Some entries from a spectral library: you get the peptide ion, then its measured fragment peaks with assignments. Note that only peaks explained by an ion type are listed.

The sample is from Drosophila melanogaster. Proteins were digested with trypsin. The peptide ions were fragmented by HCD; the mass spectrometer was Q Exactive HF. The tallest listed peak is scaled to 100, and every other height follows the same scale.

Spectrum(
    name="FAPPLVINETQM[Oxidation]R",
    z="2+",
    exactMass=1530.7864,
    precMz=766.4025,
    mz_values=[120.081, 175.119, 183.149, 191.118, 211.144, 219.113, 308.196, 310.211, 407.265, 551.257, 576.824, 608.824, 616.309, 625.351, 657.349, 730.347, 794.348, 843.436, 907.430, 942.497, 1006.497, 1119.584, 1152.638, 1216.637, 1249.690, 1313.686],
    intensity_values=[14, 6, 6, 9, 8, 4, 8, 7, 17, 7, 7, 15, 4, 73, 100, 10, 13, 18, 26, 11, 13, 9, 20, 19, 7, 8],
    label=["imm(F)", "y1", "internal-PL-CO", "a2", "internal-PL", "b2", "internal-PPL", "internal-PLV", "internal-PPLV", "y4", "y10-CH4SO++", "y10++", "y5-CH4SO", "y11-CH4SO++", "y11++", "y6-CH4SO", "y6", "y7-CH4SO", "y7", "y8-CH4SO", "y8", "y9", "y10-CH4SO", "y10", "y11-CH4SO", "y11"]
)
Confidence: very strong

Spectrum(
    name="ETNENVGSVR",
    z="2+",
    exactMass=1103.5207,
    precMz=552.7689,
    mz_values=[84.045, 87.056, 102.056, 175.119, 213.088, 274.187, 418.243, 517.311, 631.353, 760.397, 874.440],
    intensity_values=[12, 26, 18, 25, 23, 14, 100, 57, 52, 33, 39],
    label=["imm(E-H2O)", "imm(N)", "a1", "y1", "b2-H2O", "y2", "y4", "y5", "y6", "y7", "y8"]
)
Confidence: very strong

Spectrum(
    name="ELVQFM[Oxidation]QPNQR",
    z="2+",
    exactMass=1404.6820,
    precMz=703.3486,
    mz_values=[175.120, 215.139, 228.135, 243.135, 514.276, 642.336, 725.376, 789.367, 872.439, 936.446, 1064.486, 1163.573],
    intensity_values=[12, 45, 29, 66, 100, 44, 27, 57, 47, 71, 73, 29],
    label=["y1", "a2", "internal-VQ", "b2", "y4", "y5", "y6-CH4SO", "y6", "y7-CH4SO", "y7", "y8", "y9"]
)
Confidence: very strong